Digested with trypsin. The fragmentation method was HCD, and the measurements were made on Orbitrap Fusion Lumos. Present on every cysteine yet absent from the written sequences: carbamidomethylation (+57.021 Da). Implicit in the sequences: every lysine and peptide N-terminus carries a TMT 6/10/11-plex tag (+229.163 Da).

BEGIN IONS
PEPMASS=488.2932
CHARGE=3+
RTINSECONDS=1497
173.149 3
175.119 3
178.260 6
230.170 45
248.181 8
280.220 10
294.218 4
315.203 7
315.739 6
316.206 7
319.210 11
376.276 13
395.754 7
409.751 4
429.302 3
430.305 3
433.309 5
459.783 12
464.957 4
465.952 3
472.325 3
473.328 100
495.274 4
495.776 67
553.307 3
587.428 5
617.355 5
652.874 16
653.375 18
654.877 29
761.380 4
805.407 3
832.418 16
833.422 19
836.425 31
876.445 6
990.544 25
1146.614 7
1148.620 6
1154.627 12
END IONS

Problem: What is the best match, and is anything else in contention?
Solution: KACGDPK, 0.99

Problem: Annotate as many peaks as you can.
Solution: cleaved tag 230.170, b1^2 294.218, y1 376.276, b3^2 409.751, y2 473.328, b5^2 495.776, b1 587.428, y5 805.407, y6 876.445, b5 990.544

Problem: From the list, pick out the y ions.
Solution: y1, y2, y5 and y6.

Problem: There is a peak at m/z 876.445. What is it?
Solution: mz=876.445; ion=y6; description=the last 6 residues (ACGDPK), charge 1+